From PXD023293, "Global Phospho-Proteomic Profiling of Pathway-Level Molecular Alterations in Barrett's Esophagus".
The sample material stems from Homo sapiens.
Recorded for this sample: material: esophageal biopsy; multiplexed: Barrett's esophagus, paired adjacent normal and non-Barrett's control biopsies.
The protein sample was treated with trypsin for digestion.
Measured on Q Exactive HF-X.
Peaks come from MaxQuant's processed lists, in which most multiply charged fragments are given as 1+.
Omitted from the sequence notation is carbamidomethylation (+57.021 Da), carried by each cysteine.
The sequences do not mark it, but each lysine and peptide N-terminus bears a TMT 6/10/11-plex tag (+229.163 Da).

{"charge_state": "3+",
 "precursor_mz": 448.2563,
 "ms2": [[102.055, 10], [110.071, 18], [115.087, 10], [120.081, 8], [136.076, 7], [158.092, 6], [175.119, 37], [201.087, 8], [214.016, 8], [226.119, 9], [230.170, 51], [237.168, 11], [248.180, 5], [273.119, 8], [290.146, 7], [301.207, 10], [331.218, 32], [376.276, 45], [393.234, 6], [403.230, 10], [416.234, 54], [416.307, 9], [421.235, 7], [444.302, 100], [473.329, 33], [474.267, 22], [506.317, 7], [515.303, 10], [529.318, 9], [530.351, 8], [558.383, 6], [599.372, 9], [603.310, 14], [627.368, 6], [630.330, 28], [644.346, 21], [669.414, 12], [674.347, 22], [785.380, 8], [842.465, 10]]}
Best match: TLPQAEALDR 99%
Modified residues: only the fixed ones
Chemical formula: C55[13C]4H100N15[15N]O19
Monoisotopic mass: 1341.7455 Da
Error: +1.2 ppm
Intensity explained: 52%
Bond coverage: 8 of 9
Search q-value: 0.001
Protein match: GTP:AMP phosphotransferase AK3, mitochondrial (AK3, Q9UIJ7)
Residues: 95-104
Order taken from the database: P3-Q4
Peak identities:
ion	m/z
y1	175.119
y2	290.146
y3	403.230
y4	474.267
y5	603.310
y6	674.347
b1	331.218
b2	444.302
b4	669.414
y1-NH3	158.092
y2-NH3	273.119
y7-NH3	785.380
a2	416.307
AE internal	201.087
PQ internal	226.119
immonium E	102.055
whole tag	230.170